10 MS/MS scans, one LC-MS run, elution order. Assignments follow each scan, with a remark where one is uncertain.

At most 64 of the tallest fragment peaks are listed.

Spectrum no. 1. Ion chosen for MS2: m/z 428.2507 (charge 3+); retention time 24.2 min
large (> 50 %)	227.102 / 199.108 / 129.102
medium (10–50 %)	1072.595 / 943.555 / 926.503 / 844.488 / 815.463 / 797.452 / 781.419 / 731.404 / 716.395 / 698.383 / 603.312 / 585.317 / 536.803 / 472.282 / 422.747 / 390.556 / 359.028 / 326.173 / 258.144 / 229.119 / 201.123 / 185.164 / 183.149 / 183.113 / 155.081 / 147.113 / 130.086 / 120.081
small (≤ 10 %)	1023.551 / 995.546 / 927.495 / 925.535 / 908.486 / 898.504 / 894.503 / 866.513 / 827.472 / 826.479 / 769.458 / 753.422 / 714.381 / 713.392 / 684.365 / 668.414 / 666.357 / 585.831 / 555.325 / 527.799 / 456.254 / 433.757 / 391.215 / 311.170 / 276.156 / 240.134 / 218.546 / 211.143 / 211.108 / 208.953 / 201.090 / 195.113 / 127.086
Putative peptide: IPEVIGREIEK
Probability: 99%
Modifications: none | Matched intensity: 44%
Identified fragments: y1 +K = 147.113; y2 +E = 276.156; y6 = 731.404; y7 +I = 844.488; y7²⁺ = 422.747; y8 +V = 943.555; y8²⁺ = 472.282; y9 +E = 1072.595; y9²⁺ = 536.803; y10³⁺ +P = 390.556; b2 +IP = 211.143; b8 = 894.503; y1-H2O = 129.102; y1-NH3 = 130.086; y2-H2O = 258.144; y6-H2O = 713.392; y6-NH3 = 714.381; y7-H2O = 826.479; y9-H2O²⁺ = 527.799; a2 = 183.149; a8 = 866.513; int PEV = 326.173; int IGRE = 456.254

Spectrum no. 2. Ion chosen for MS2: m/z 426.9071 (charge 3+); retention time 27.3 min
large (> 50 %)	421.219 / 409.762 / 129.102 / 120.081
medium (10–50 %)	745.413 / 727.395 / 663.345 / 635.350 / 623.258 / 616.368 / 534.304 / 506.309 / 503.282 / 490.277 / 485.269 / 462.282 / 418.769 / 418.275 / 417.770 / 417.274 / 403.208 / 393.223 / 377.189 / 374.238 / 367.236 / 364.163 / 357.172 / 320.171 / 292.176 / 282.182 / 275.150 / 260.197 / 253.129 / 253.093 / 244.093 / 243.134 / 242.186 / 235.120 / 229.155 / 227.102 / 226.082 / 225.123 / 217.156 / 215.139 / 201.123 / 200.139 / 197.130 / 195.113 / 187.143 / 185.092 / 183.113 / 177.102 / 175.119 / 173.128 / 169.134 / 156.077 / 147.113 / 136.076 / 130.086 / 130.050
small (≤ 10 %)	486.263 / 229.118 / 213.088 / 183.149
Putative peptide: RYTIELENLK
Probability: 99%
Modifications: none | Matched intensity: 42%
Identified fragments: y1 +K = 147.113; y2 +L = 260.197; y3 +N = 374.238; y4 +E = 503.282; y5 +L = 616.368; y6 +E = 745.413; b2 +RY = 320.171; b3 +T = 421.219; b4 +I = 534.304; b5 +E = 663.345; y1-H2O = 129.102; y1-NH3 = 130.086; y2-H2O = 242.186; y4-H2O = 485.269; y6-H2O = 727.395; b3-H2O = 403.208; a2 = 292.176; a3 = 393.223; a4 = 506.309; a5 = 635.350; imm. Y = 136.076

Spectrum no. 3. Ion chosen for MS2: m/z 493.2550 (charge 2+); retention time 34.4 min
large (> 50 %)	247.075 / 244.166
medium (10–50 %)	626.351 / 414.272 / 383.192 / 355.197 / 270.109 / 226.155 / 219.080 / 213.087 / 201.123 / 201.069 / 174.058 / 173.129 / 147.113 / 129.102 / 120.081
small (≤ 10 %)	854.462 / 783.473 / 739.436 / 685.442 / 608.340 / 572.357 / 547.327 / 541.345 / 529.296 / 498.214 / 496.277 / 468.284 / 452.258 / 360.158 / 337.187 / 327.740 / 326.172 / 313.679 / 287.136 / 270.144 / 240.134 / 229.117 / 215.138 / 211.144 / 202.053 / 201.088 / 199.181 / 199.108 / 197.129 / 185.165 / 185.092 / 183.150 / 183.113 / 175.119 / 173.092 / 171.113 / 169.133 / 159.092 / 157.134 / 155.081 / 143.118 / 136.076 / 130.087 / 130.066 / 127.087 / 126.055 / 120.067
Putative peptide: MDIPDGLPK
Probability: 99%
Modifications: none | Matched intensity: 67%
Identified fragments: y1 +K = 147.113; y2 +P = 244.166; y4 +GL = 414.272; y5 +D = 529.296; y6 +P = 626.351; y6²⁺ = 313.679; y7 +I = 739.436; y8 +D = 854.462; b2 +MD = 247.075; b3 +I = 360.158; y1-H2O = 129.102; y1-NH3 = 130.087; y2-H2O = 226.155; y6-H2O = 608.340; a2 = 219.080; int GL-CO = 143.118; int GL = 171.113; int IP-CO = 183.150; int PD-CO = 185.092; int DI-CO = 201.123; int IP = 211.144; int PD = 213.087; int DI = 229.117; int PDG = 270.109; int DIP = 326.172; int IPDG = 383.192

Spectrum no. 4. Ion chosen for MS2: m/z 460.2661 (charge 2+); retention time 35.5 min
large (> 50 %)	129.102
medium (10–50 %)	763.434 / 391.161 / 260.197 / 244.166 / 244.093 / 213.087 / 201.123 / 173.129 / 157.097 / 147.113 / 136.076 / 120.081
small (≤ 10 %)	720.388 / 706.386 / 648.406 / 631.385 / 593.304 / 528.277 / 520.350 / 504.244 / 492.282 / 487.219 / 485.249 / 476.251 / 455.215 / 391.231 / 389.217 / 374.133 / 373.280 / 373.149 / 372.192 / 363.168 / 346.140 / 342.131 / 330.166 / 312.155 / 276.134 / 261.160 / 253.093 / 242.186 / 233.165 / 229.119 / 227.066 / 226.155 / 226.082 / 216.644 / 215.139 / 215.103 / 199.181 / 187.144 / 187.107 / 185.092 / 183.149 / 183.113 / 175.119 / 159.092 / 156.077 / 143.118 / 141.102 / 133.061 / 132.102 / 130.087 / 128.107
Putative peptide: GVDQFLLK
Probability: 99%
Modifications: none | Matched intensity: 49%
Identified fragments: y1 +K = 147.113; y2 +L = 260.197; y3 +L = 373.280; y4 +F = 520.350; y5 +Q = 648.406; y6 +D = 763.434; b2 +GV = 157.097; y1-NH3 = 130.087; y2-H2O = 242.186; y5-NH3 = 631.385; a2 = 129.102; int QFL = 389.217; int DQF = 391.161; int DQFL = 504.244; imm. F = 120.081

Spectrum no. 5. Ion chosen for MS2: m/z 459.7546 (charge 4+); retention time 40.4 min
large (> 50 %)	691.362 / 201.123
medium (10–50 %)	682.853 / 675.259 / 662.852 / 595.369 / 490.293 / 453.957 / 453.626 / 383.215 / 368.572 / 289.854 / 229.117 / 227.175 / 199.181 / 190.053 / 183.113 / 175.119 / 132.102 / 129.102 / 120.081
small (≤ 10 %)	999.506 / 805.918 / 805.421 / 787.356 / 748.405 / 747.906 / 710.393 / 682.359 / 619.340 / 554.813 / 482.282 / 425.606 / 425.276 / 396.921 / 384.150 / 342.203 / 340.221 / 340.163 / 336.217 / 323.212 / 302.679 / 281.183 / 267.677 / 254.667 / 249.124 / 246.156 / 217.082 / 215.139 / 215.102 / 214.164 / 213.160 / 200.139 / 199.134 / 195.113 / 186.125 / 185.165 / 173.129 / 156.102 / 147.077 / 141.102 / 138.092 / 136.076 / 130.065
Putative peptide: LLDLGSEELRDLVHAR
Probability: 99%
Modifications: none | Matched intensity: 39%
Identified fragments: y1 +R = 175.119; y2 +A = 246.156; y3 +H = 383.215; y4 +V = 482.282; y5 +L = 595.369; y6 +D = 710.393; y8²⁺ +LR = 490.293; y9²⁺ +E = 554.813; y10²⁺ +E = 619.340; y11²⁺ +S = 662.852; y12²⁺ +G = 691.362; y13²⁺ +L = 747.906; y14²⁺ +D = 805.421; b2 +LL = 227.175; b3 +D = 342.203; y12-H2O²⁺ = 682.359; y12-NH3²⁺ = 682.853; a2 = 199.181; y13²⁺ isotope = 748.405; y14²⁺ isotope = 805.918

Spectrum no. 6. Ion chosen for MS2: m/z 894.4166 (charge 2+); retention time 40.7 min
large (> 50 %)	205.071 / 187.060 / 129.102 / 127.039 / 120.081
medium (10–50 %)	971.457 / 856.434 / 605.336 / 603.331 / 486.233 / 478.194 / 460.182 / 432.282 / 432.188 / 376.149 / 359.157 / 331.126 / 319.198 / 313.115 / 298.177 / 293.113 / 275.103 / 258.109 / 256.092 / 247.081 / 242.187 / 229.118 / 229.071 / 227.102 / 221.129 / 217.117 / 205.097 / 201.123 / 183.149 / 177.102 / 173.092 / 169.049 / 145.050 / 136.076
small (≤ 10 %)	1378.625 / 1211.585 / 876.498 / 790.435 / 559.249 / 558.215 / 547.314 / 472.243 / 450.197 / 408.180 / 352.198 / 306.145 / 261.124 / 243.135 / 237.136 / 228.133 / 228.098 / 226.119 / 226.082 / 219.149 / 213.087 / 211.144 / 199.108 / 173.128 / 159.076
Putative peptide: DGTGFVEYETAADLKTA
Probability: 90%
Modifications: none | Matched intensity: 26%
Identified fragments: y3 +KTA = 319.198; y4 +L = 432.282; y5 +D = 547.314; y8 +TAA = 790.435; y11 +EYE = 1211.585; b4 = 331.126; b5 +F = 478.194; y2-H2O = 173.092; b3-H2O = 256.092; b4-H2O = 313.115; b5-H2O = 460.182; b6-H2O = 559.249; a5 = 450.197; int AAD = 258.109; int TGF = 306.145; int TAAD = 359.157; imm. F = 120.081; imm. Y = 136.076

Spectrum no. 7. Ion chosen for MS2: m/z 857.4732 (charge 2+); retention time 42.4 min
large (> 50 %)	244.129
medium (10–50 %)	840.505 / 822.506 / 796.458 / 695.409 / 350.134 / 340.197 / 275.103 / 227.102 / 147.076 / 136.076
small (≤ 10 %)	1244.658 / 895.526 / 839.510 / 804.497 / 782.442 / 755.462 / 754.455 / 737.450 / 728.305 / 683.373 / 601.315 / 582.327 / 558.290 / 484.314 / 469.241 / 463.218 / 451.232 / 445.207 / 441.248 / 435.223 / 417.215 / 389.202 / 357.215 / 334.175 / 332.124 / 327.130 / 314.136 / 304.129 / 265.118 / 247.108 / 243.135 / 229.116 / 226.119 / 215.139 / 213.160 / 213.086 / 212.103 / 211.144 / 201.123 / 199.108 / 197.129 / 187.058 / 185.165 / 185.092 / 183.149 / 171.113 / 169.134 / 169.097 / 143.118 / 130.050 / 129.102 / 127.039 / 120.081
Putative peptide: EYGLIVTPNKEILPQ
Probability: 85%
Modifications: none | Matched intensity: 67%
Identified fragments: y1 +Q = 147.076; y2 +P = 244.129; y3 +L = 357.215; b3 +EYG = 350.134; b4 +L = 463.218; b11 = 1244.658; y1-NH3 = 130.050; y2-H2O = 226.119; y2-NH3 = 227.102; b2-H2O = 275.103; b3-H2O = 332.124; b4-H2O = 445.207; b5-H2O = 558.290; a2 = 265.118; a4 = 435.223; int GL-CO = 143.118; int GL = 171.113; int LP-CO = 183.149; int IV-CO = 185.165; int TP = 199.108; int VT = 201.123; int LP = 211.144; int PN = 212.103; int IV = 213.160; int EI-CO = 215.139; int EI = 243.135; int YGL = 334.175; int PNK = 340.197; int TPNK = 441.248; int PNKE = 469.241; int KEIL = 484.314; int PNKEI = 582.327; int PNKEIL = 695.409; imm. Y = 136.076

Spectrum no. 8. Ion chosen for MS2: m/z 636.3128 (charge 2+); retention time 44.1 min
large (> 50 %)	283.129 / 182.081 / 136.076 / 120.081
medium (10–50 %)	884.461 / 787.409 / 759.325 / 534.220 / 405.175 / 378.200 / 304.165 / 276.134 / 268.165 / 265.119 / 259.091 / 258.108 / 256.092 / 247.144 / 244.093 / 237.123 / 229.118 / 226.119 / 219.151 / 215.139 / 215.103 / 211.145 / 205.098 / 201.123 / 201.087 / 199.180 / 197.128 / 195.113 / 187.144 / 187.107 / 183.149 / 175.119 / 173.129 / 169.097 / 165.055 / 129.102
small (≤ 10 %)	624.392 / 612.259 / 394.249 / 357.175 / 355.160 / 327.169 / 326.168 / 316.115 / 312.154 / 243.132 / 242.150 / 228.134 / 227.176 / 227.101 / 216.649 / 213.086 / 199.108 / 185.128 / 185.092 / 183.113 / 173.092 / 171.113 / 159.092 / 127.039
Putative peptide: VFGAEEGSVLTY
Probability: 60%
Identified fragments: y1 +Y = 182.081; y2 +T = 283.129; b2 +VF = 247.144; b3 +G = 304.165; y2-H2O = 265.119; y3-H2O = 378.200; b8-H2O = 759.325; a2 = 219.151; int GAE = 258.108; int FGA = 276.134; int EEG = 316.115; int FGAE = 405.175; imm. F = 120.081; imm. Y = 136.076

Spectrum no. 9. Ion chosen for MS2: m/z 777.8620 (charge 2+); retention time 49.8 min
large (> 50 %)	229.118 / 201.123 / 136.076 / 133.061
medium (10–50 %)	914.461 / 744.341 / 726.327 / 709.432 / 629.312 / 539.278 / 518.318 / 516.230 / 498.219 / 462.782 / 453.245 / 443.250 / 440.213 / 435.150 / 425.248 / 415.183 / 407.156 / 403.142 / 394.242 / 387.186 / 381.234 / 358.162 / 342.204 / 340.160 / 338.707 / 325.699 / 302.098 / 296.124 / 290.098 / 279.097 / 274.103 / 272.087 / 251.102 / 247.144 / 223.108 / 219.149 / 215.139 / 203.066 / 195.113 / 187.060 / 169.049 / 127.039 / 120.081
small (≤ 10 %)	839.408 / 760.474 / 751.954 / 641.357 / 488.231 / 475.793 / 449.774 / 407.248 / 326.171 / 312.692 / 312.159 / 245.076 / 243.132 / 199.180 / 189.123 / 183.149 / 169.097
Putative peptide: DILTGDEIISDSYN
Probability: 90%
Modifications: none | Matched intensity: 44%
Identified fragments: y1 +N = 133.061; y2 +Y = 296.124; b2 +DI = 229.118; b3 +L = 342.204; b4 +T = 443.250; b7 +GDE = 744.341; y2-NH3 = 279.097; b7-H2O = 726.327; b8-H2O = 839.408; a2 = 201.123; int SDS-H2O = 272.087; int TGD = 274.103; int SDS = 290.098; int GDE = 302.098; int DEI = 358.162; int LTGD = 387.186; int GDEI = 415.183; imm. Y = 136.076

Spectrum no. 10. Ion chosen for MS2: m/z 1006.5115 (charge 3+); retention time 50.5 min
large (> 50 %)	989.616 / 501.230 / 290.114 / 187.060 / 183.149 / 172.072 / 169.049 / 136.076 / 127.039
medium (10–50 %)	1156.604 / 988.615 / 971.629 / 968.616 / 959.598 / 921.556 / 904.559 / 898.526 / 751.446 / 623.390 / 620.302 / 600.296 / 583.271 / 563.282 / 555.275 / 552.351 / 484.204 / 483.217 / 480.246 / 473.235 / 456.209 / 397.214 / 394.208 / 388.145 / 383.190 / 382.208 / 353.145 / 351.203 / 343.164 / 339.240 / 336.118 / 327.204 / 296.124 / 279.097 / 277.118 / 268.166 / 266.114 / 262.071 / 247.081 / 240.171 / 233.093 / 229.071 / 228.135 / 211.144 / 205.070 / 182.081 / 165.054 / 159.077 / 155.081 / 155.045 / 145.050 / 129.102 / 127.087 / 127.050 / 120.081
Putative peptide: SADNLVQSTAAALPIKNVAQFEEGPIGNY
Probability: 90%
Modifications: none | Matched intensity: 36%
Identified fragments: y1 +Y = 182.081; y2 +N = 296.124; y3 +G = 353.145; y5 +PI = 563.282; y6 +G = 620.302; b2 +SA = 159.077; b4 +DN = 388.145; b5 +L = 501.230; b6 +V = 600.296; y2-NH3 = 279.097; y3-NH3 = 336.118; b5-H2O = 483.217; b5-NH3 = 484.204; b6-NH3 = 583.271; a5 = 473.235; int GPI = 268.166; int NLV = 327.204; int PIK = 339.240; int DNL = 343.164; int PIGN = 382.208; int PIKNV = 552.351; int PIKNVA = 623.390; imm. F = 120.081; imm. Y = 136.076

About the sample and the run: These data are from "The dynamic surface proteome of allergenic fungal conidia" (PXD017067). Sample details: organism: Alternaria alternata; material: resting conidia. The protease here was trypsin. Measurements were performed with Q Exactive as the instrument.